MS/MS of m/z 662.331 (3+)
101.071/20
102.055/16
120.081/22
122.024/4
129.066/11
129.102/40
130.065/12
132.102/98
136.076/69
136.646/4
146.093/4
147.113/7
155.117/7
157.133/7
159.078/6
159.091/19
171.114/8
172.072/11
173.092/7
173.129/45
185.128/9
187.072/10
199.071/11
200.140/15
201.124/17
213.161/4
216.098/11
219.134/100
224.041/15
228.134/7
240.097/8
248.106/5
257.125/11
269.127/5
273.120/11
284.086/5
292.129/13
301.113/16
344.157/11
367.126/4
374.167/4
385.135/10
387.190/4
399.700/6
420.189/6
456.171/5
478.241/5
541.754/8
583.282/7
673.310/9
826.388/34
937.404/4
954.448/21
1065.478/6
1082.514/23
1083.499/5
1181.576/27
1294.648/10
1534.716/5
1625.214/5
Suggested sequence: KSFNWYQQVIATNGESL
ID confidence: 45%
Other contenders: KSFNWYQQVIATNGESI, 45%
Mass alone cannot separate the I and L versions.
Neutral mass: 1983.971 Da
Peaks accounted for, assuming the first: 132.102 is y1 +L; 219.134 is y2 +S; 826.388 is b6; 954.448 is b7 +Q; 1082.514 is b8 +Q; 541.754 is b8++; 1181.576 is b9 +V; 1294.648 is b10 +I; 201.124 is y2-H2O; 387.190 is y4-H2O; 673.310 is y7-H2O; 1065.478 is b8-NH3; 157.133 is int IA-CO; 159.078 is int GE-CO; 172.072 is int NG; 173.092 is int AT; 185.128 is int IA; 187.072 is int GE; 200.140 is int QV-CO; 213.161 is int VI; 216.098 is int TN; 228.134 is int QV; 257.125 is int QQ; 273.120 is int TNG; 292.129 is int YQ; 301.113 is int NGE; 344.157 is int ATNG; 420.189 is int YQQ; 101.071 is immonium Q; 102.055 is immonium E; 120.081 is immonium F; 136.076 is immonium Y; 159.091 is immonium W

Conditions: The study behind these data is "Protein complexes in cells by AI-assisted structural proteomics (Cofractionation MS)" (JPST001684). Sample origin: Bacillus subtilis subsp. subtilis str. 168. The sample: strain: 168. Proteins were proteolysed with trypsin. For these measurements the instrument was Q Exactive.